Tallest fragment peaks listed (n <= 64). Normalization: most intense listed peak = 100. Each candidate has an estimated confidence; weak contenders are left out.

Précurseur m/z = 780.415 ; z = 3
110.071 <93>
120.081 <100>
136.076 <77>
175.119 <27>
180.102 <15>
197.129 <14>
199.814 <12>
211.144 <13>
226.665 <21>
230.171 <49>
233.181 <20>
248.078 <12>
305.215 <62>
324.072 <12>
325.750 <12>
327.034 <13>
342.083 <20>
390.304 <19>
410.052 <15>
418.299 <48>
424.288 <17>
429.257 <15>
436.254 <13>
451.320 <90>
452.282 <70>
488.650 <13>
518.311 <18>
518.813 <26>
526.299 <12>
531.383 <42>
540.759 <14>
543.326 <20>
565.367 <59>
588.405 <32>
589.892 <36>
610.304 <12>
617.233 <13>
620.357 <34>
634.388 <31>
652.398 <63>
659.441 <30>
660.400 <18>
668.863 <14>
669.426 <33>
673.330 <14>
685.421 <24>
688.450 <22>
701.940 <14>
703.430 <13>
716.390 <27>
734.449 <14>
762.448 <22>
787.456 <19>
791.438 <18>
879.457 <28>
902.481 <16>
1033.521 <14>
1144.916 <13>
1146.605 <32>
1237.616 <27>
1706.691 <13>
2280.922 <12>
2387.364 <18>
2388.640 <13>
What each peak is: y1 +K(+304.21) 451.320, b1 +(+304.21)-I 418.299, b2 +I 531.383, b3 +G 588.405, b4 +A 659.441, b10 1237.616, a1 390.304, imm. F 120.081, intact tag 305.215
Best match: (+304.21)-IIGATDSCGDLM(+15.99)FLMK(+304.21)
Conf.: 0.65
Close rivals: (+304.21)-IIGATDSCGDLMFLM(+15.99)K(+304.21) 0.25
Positional isomers that this scan does not fully resolve.
From protein: Chromobox protein homolog 5 (CBX5, P45973) | Protein positions: 126-141 | Protein's organism: Homo sapiens | Observed mass: 2338.223 Da

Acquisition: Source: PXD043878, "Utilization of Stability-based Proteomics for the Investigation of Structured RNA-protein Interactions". This one is from Homo sapiens. Sample conditions: strain: LNCaP; material: nuclear lysate. Cleaved with trypsin. MS instrument: Orbitrap Exploris 480 | fragmentation: HCD.